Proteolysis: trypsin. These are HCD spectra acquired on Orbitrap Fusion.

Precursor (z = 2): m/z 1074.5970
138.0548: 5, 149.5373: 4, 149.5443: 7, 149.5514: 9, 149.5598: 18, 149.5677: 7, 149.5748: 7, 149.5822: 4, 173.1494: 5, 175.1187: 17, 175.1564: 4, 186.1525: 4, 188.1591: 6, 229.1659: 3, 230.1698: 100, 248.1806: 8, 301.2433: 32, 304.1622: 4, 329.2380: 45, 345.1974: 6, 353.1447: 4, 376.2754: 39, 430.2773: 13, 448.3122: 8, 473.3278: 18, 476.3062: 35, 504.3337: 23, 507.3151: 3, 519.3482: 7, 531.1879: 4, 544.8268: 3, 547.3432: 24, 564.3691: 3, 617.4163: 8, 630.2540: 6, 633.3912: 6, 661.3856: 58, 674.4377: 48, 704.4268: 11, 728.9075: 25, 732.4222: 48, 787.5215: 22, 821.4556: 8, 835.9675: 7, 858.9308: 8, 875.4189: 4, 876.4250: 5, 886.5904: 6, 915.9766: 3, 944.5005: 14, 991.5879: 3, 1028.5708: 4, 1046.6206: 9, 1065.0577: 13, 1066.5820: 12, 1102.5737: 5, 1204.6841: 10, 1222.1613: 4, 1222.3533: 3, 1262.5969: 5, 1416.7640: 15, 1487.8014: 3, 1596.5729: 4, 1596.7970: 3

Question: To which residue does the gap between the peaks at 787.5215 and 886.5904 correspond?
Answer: Observed difference: 99.0689. Matching residue: valine (V). Residue mass: 99.0684.

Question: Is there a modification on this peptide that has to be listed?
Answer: Yes. On the peptide: a TMT 6/10/11-plex tag on the N-terminus, carbamidomethylation on C10 and a TMT 6/10/11-plex tag on K16.

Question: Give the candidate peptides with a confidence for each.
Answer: (tmt)-VFANAPDSAC(cam)VIGLQK(tmt)
Confidence: 0.99

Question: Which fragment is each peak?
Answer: y(1) = 376.2754 | y(2) = 504.3337 | y(3) = 617.4163 | y(4) = 674.4377 | y(5) = 787.5215 | y(6) = 886.5904 | y(7) = 1046.6206 | y(9) = 1204.6841 | y(11) = 1416.7640 | y(12) = 1487.8014 | b(1) = 329.2380 | b(2) = 476.3062 | b(3) = 547.3432 | b(4) = 661.3856 | b(5) = 732.4222 | b(7) = 944.5005 | b(9) = 1102.5737 | b(10) = 1262.5969 | a(1) = 301.2433 | a(2) = 448.3122 | a(3) = 519.3482 | a(4) = 633.3912 | a(5) = 704.4268 | PDSAC(cam) internal = 531.1879 | PDSAC(cam)V internal = 630.2540 | intact tag = 230.1698

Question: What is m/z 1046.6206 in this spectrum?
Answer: The m/z 1046.6206 peak is y(7), meaning the last 7 residues (CVIGLQK), charge 1+.

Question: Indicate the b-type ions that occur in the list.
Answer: b1, b2, b3, b4, b5, b7, b9 and b10.

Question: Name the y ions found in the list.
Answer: y1, y2, y3, y4, y5, y6, y7, y9, y11 and y12.

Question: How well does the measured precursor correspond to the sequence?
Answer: -0.9 ppm, based on a calculated m/z of 1074.5980.